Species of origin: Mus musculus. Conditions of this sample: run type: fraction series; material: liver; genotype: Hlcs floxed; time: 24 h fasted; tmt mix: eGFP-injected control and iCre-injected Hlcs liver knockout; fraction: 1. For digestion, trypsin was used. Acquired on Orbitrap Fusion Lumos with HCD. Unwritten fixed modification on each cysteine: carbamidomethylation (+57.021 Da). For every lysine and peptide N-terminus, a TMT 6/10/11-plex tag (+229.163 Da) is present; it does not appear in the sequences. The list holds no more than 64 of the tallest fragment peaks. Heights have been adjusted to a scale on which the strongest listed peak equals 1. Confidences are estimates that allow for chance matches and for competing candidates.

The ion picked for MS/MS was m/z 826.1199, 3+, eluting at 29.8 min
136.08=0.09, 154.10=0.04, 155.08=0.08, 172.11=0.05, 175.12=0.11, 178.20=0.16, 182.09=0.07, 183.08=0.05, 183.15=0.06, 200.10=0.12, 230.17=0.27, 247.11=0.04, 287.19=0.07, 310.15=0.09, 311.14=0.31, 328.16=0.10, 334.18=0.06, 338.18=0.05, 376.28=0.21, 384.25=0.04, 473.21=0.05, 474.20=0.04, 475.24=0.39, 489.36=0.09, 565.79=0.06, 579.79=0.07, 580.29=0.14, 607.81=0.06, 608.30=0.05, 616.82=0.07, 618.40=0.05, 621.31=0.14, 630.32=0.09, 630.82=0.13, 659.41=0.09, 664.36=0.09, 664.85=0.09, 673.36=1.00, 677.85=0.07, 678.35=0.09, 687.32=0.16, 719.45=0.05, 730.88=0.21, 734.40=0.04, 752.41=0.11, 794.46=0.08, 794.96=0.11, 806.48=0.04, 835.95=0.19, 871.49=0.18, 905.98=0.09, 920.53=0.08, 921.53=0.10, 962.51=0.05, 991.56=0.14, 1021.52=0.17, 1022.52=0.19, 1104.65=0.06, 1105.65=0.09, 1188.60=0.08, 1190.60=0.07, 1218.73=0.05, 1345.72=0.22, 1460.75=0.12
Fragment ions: 376.28 is y1, 489.36 is y2, 618.40 is y3, 719.45 is y4, 806.48 is y5, 920.53 is y6, 991.56 is y7, 1104.65 is y8, 287.19 is b1, 384.25 is b2, 752.41 is b6, 1021.52 is b9, 579.79 is b10^2, 630.32 is b11^2, 835.95 is b15^2, 734.40 is b6-H2O, 621.31 is b11-H2O^2, 677.85 is b12-H2O^2, 230.17 is cleaved tag, 630.82 is b11^2 M+1, 678.35 is b12-H2O^2 M+1, 921.53 is y6 M+1, 1022.52 is b9 M+1
Leading candidate: GPPPSSPGDHTLLANSTELK
Confidence: almost certain
Calculated monoisotopic mass: 2475.3375 Da | Precursor mass error: +0.2 ppm | Intensity explained: 33% | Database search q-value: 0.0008 | Source protein: Calmin (Clmn, Q8C5W0) | Protein positions: 532-551 | Species: Mus musculus | Observed mass: 2475.338 Da | Stretches of unproven order: P3-S6, P7-D9